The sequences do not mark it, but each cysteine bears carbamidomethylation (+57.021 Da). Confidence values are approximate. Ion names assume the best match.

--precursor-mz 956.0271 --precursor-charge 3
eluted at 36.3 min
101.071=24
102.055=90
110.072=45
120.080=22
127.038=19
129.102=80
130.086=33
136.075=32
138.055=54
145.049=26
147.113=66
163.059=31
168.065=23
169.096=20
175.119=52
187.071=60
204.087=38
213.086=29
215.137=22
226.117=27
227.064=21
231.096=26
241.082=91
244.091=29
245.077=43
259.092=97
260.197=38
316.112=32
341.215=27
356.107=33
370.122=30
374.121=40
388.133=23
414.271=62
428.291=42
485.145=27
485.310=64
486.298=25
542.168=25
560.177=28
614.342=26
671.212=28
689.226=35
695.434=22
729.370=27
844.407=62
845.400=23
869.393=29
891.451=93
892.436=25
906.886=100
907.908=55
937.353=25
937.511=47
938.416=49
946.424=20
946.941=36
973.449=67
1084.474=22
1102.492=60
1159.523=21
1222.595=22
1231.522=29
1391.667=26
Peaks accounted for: 102.055 (imm(E)) | 129.102 (y1-H2O) | 130.086 (y1-NH3) | 147.113 (y1) | 187.071 (b2) | 226.117 (GPA internal) | 260.197 (y2) | 316.112 (b3) | 356.107 (EED-H2O internal) | 370.122 (EEE-H2O internal) | 374.121 (EED internal) | 388.133 (EEE internal) | 428.291 (y4) | 485.310 (y5) | 542.168 (b5-H2O) | 560.177 (b5) | 614.342 (y6) | 671.212 (b6-H2O) | 689.226 (b6) | 729.370 (y7) | 844.407 (y8) | 973.449 (y9) | 1084.474 (y10-H2O) | 1102.492 (y10) | 1231.522 (y11)
Peptide: GEEEDEGEEEDEEEEEEDDEGPALK
Probability correct: 99%
Alternative assignments: none in contention
Modified residues: none; Share of listed intensity explained: 42%; Protein match: Parathymosin (PTMS, P20962); Location: 56-80; Measured neutral mass: 2865.059 Da

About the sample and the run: The specimen is from Homo sapiens. Conditions of this sample: material: liver tissue; method: LC-MS/MS, Q Exactive HF. The spectra were recorded with HCD fragmentation.